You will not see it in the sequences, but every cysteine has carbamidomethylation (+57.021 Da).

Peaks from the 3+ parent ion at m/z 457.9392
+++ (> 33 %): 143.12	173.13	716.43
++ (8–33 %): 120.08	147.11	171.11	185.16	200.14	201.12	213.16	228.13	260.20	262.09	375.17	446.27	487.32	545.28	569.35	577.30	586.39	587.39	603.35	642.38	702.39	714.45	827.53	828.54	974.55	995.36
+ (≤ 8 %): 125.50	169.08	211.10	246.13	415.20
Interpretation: AVINM(+15.99)LQVNILK (high)
Chemical formula: C61H110N16O17S | Calculated monoisotopic mass: 1370.7956 Da | Error: +0.2 ppm | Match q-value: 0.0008 | Source protein: Vitellogenin-6 (vit-6, P18948) | Location: 151-162 | Species: Caenorhabditis elegans | Precursor neutral mass: 1370.796 Da | Residues the ladder does not order: A1-V2, I3-M5, N9-I10
Annotated peaks: a(2) (143.12), y(1) (147.11), b(2) (171.11), VI-CO internal (185.16), IN-CO internal (200.14), VI internal (213.16), IN internal (228.13), y(2) (260.20), NM(+15.99) internal (262.09), INM(+15.99) internal (375.17), y(4) (487.32), y(5) (586.39), y(6) (714.45), y(7) (827.53)

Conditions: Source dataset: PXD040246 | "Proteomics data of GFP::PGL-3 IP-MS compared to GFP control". Material from Caenorhabditis elegans was analysed. Experimental condition: material: embryos; treatment: heat stress (26 °C); extract: GFP-Trap immunoprecipitation. The proteins underwent trypsin digestion. The instrument in this experiment was Orbitrap Exploris 480; ions were fragmented by HCD.